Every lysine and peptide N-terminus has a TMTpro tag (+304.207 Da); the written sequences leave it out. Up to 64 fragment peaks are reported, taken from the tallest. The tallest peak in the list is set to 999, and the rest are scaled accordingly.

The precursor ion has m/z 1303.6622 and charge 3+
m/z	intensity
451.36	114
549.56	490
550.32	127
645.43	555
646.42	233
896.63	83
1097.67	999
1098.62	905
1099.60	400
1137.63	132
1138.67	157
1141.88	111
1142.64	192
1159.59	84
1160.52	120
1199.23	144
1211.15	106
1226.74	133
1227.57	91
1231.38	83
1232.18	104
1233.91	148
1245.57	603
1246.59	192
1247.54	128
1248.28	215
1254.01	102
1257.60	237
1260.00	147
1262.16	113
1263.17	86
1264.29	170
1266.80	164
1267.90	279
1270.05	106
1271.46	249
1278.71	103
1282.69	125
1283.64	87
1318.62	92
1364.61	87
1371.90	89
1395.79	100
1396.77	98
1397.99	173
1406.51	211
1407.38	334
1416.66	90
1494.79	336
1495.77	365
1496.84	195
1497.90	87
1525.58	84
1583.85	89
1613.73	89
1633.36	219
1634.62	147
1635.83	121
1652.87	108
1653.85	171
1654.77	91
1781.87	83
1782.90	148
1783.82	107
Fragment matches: 451.36 y1 +K, 645.43 y3 +PP, 1097.67 y7, 549.56 y7^2, 1282.69 y10 +GGA, 1257.60 y22^2, 1137.63 b7, 1266.80 b8 +E, 1395.79 b9 +E, 1494.79 b10 +V, 1652.87 b12 +SA, 1781.87 b13 +E, 1141.88 b17^2, 1226.74 b19^2 +LG, 1270.05 b20^2 +S, 1406.51 b24^2, 1495.77 y13-H2O, 1248.28 y22-H2O^2, 646.42 y3 M+1, 1283.64 y10 M+1, 1396.77 b9 M+1, 1496.84 y13-H2O M+1
Best candidate: NITDYLIEEVSAEEEELLGSSGGAPPEEPPK isolated at M+1
Chance of being right: 50%
Alternatives: N(deam)ITDYLIEEVSAEEEELLGSSGGAPPEEPPK (10%)
Neutral mass: 3907.965 Da (M+1 peak)

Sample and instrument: Source species: Homo sapiens. Experimental condition: strain: HEK293T; material: cultured cells; extract: AHA-labelled newly synthesized proteins, streptavidin enrichment. The digest was prepared with trypsin. For these measurements the instrument was Orbitrap Fusion Lumos and fragmentation was done by CID. Fragment masses are of low resolution, good to about 0.5 m/z.